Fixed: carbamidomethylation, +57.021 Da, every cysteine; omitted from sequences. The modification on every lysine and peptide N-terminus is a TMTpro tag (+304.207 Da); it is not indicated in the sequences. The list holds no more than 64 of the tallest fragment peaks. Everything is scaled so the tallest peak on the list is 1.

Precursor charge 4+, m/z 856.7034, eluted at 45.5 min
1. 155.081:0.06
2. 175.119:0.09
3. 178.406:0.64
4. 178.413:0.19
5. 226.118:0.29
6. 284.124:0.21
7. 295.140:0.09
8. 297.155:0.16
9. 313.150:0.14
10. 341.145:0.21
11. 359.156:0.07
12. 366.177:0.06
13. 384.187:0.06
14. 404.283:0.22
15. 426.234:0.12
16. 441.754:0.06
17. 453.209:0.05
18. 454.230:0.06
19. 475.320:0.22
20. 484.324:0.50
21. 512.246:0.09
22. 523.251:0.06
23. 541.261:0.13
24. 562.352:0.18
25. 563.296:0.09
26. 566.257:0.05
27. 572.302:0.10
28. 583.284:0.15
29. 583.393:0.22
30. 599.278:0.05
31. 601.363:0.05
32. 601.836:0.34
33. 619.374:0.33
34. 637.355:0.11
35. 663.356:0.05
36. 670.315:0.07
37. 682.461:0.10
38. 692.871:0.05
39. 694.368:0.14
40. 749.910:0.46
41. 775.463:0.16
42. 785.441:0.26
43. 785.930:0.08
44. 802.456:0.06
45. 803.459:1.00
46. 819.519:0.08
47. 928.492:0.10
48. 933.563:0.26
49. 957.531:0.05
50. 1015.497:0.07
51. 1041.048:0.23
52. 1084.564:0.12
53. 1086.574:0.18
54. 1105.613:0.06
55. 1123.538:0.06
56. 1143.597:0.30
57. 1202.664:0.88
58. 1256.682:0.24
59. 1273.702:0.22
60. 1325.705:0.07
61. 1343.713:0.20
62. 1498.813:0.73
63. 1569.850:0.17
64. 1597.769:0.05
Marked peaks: 155.081 [internal GP], 175.119 [y1], 226.118 [internal PQ], 284.124 [internal PGE], 295.140 [internal SPQ-H2O], 297.155 [internal QAP], 313.150 [internal SPQ], 341.145 [internal PGEG], 384.187 [internal PQSA], 404.283 [b1], 426.234 [internal ISPQ], 454.230 [internal PGEGI], 475.320 [b2], 484.324 [y4], 512.246 [internal PQSAQ], 541.261 [internal PGEGIS], 562.352 [b3], 566.257 [internal PQAPGD], 583.284 [internal PQSAQA], 583.393 [y5], 601.363 [b4-H2O], 601.836 [y11 2+], 619.374 [b4], 637.355 [y12 2+], 682.461 [y6], 692.871 [y13-NH3 2+], 694.368 [y20 3+], 749.910 [y14 2+], 775.463 [a6], 803.459 [b6], 819.519 [y7], 928.492 [y18 2+], 933.563 [y8], 957.531 [b8], 1041.048 [y20 2+], 1084.564 [y21 2+], 1086.574 [b9], 1105.613 [y10], 1143.597 [b10], 1202.664 [y11], 1256.682 [b11], 1273.702 [y12], 1325.705 [b12-H2O], 1343.713 [b12], 1498.813 [y14], 1569.850 [y15]
Sequences that fit: {"VASGPSPGEGISPQSAQAPQAPGDNHVVPVLR": "confident, 99%"}
Elemental formula: C142[13C]7H240N42[15N]2O48 | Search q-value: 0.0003 | Protein match: Major vault protein (MVP, Q14764) | Location: 862-893 | Protein's organism: Homo sapiens | Observed mass: 3422.784 Da

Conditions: The material is from Homo sapiens. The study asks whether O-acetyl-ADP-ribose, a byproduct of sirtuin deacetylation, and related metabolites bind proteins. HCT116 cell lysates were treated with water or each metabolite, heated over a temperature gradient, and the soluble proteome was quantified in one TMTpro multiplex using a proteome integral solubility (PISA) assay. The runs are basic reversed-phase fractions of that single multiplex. Sample conditions: strain: HCT116; material: cell lysate; extract: soluble fraction after 48-58 °C heat gradient; multiplexed treatments: water control, O-acetyl-ADP-ribose, ADP-ribose, nicotinamide, NAD, AMP (1 mM each). Proteins were proteolysed with trypsin. Spectra were recorded on Orbitrap Fusion Lumos using HCD fragmentation.